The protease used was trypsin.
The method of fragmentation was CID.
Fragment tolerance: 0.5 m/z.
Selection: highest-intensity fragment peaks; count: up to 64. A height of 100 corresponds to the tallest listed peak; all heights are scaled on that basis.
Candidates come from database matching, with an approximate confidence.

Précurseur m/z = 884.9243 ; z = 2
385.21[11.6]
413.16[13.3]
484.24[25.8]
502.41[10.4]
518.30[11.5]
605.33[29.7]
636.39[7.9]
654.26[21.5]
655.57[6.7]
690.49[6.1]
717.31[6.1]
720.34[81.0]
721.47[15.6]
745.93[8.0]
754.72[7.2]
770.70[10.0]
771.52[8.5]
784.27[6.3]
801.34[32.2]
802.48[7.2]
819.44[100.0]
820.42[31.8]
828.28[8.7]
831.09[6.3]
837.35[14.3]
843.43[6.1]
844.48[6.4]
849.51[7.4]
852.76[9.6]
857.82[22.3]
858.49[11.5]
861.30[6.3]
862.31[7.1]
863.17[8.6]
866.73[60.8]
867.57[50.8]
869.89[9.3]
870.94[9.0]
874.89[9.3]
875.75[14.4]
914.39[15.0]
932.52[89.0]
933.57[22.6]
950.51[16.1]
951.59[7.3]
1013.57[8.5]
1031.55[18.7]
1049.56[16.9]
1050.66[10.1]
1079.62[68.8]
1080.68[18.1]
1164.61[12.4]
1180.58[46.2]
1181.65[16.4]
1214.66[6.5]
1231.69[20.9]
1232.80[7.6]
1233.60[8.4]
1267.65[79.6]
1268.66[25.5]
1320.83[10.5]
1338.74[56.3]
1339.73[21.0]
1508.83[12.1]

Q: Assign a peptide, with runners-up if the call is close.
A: EMGLASTFIVDSGAENK
Confidence in the match: confident, 99%

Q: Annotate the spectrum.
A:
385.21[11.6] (?)
413.16[13.3] (b(4)-H2O)
484.24[25.8] (b(5)-H2O)
502.41[10.4] (b(5))
518.30[11.5] (y(5))
605.33[29.7] (y(6))
636.39[7.9] (?)
654.26[21.5] (?)
655.57[6.7] (?)
690.49[6.1] (b(7))
717.31[6.1] (?)
720.34[81.0] (y(7))
721.47[15.6] (y(7)+i)
745.93[8.0] (y(15)-H2O^2)
754.72[7.2] (?)
770.70[10.0] (?)
771.52[8.5] (?)
784.27[6.3] (?)
801.34[32.2] (?)
802.48[7.2] (?)
819.44[100.0] (y(8))
820.42[31.8] (y(8)+i)
828.28[8.7] (?)
831.09[6.3] (?)
837.35[14.3] (b(8))
843.43[6.1] (?)
844.48[6.4] (?)
849.51[7.4] (?)
852.76[9.6] (?)
857.82[22.3] (?)
858.49[11.5] (?)
861.30[6.3] (?)
862.31[7.1] (?)
863.17[8.6] (?)
866.73[60.8] (?)
867.57[50.8] (?)
869.89[9.3] (?)
870.94[9.0] (?)
874.89[9.3] (?)
875.75[14.4] (?)
914.39[15.0] (?)
932.52[89.0] (y(9))
933.57[22.6] (y(9)+i)
950.51[16.1] (b(9))
951.59[7.3] (b(9)+i)
1013.57[8.5] (?)
1031.55[18.7] (b(10)-H2O)
1049.56[16.9] (b(10))
1050.66[10.1] (b(10)+i)
1079.62[68.8] (y(10))
1080.68[18.1] (y(10)+i)
1164.61[12.4] (b(11))
1180.58[46.2] (y(11))
1181.65[16.4] (y(11)+i)
1214.66[6.5] (?)
1231.69[20.9] (?)
1232.80[7.6] (?)
1233.60[8.4] (b(12)-H2O)
1267.65[79.6] (y(12))
1268.66[25.5] (y(12)+i)
1320.83[10.5] (?)
1338.74[56.3] (y(13))
1339.73[21.0] (y(13)+i)
1508.83[12.1] (y(15))

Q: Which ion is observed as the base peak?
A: The ion at m/z 819.44 is y(8), corresponding to the last 8 residues (VDSGAENK), charge 1+.

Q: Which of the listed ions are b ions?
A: b5, b7, b8, b9, b10 and b11.

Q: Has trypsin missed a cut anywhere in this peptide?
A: None were missed.

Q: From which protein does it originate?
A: Leucyl aminopeptidase (Aminopeptidase T) (SAMN02745229_00281, A0A1M5QEV9, Butyrivibrio fibrisolvens), residues 267 to 283.